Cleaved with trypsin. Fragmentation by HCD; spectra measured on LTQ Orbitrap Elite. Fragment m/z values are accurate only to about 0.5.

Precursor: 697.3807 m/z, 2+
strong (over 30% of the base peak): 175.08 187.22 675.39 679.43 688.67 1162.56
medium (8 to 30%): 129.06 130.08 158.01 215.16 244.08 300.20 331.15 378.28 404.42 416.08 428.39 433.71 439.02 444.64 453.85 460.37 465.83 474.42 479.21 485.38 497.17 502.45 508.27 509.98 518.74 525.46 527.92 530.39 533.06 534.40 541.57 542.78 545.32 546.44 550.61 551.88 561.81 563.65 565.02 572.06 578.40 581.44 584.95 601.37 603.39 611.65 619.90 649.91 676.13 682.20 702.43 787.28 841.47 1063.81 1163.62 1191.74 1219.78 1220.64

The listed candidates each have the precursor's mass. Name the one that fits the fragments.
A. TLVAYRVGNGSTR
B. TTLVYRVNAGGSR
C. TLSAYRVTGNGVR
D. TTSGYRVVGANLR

C: TLSAYRVTGNGVR. Matched b and y fragment ions: 4 for A, 7 for B, 9 for C and 6 for D.

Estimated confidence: very high, 99%
Explained peaks: y1 at 175.08; a2 at 187.22; b2 at 215.16; y3 at 331.15; y5 at 502.45; a5 at 508.27; y6 at 603.39; b6-NH3 at 675.39; precursor-H2O(2+) at 688.67; y7 at 702.43; y8-NH3 at 841.47; y11-NH3 at 1162.56; y11-NH3 iso1 at 1163.62; b12 at 1219.78; b12 iso1 at 1220.64